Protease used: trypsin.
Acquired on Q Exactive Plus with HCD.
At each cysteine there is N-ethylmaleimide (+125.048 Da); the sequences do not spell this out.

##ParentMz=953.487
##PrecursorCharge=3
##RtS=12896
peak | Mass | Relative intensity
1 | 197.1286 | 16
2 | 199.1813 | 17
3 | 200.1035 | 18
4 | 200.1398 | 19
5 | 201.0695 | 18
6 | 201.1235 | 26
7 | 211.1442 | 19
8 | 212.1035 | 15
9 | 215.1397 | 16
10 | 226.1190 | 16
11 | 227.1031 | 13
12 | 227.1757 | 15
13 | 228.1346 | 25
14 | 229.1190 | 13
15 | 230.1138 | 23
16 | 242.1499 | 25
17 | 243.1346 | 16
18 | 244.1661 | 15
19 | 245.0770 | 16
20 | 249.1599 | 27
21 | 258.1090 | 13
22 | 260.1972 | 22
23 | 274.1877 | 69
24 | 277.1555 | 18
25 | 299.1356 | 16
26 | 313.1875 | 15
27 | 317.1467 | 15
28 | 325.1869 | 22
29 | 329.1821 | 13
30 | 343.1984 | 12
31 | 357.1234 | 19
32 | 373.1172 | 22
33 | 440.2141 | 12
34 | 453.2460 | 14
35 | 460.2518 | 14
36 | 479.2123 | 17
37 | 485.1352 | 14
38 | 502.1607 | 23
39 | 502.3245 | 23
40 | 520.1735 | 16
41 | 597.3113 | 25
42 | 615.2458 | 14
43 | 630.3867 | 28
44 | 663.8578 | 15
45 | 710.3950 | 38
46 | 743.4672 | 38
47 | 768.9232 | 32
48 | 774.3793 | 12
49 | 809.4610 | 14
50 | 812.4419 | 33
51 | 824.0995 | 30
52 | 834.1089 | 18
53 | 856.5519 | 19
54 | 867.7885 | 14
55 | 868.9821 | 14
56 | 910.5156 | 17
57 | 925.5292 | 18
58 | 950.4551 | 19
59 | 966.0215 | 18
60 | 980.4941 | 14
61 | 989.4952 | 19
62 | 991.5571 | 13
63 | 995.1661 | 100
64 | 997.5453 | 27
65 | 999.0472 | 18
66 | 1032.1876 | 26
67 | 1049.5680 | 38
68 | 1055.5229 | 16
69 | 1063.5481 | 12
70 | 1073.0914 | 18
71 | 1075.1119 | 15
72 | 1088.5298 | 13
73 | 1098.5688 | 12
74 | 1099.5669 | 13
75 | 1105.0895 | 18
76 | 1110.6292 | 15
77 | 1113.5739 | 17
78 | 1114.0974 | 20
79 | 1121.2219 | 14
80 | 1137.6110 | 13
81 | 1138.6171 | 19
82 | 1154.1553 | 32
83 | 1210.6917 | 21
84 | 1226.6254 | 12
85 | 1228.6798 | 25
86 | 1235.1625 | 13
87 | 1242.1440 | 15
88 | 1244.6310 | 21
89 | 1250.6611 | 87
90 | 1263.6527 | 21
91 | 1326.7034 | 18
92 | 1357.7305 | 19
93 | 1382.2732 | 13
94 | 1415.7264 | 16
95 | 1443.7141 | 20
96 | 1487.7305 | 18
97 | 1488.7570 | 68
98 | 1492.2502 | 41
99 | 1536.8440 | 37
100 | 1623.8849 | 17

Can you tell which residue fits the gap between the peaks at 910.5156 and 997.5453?
Difference 87.0297, in line with serine (S) (residue mass 87.0320).

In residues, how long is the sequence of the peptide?
It contains 25 residues.

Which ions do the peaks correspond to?
y2 +VR (274.19), y4 +AD (460.25), y5 +H (597.31), y6 +L (710.40), y7 +V (809.46), y8 +T (910.52), y9 +S (997.55), y10 +L (1110.63), y12 +SE (1326.70), y12(2+) (663.86), y14 +PL (1536.84), y14(2+) (768.92), y15 +S (1623.88), y15(2+) (812.44), y16(2+) +L (868.98), y17(2+) +L (925.53), y18(2+) +M[Oxidation] (999.05), y19(2+) +T (1049.57), b4 (520.17), y20-17(2+) (1105.09), b3-18 (373.12), b4-18 (502.16), b5-18 (615.25), b22-18(2+) (1226.63), internal-LQT-18 (325.19), internal-LQT (343.20)

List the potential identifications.
#1 ENM[Oxidation]ELQTM[Oxidation]LLSPLSELSTVLHADVR (90%)

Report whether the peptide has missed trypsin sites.
Count: 0.

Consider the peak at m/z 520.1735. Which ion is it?
The m/z 520.1735 peak is b4, meaning the first 4 residues (ENME), charge 1+.

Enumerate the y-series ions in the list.
y2, y4, y5, y6, y7, y8, y9, y10, y12, y14, y15, y16, y17, y18 and y19.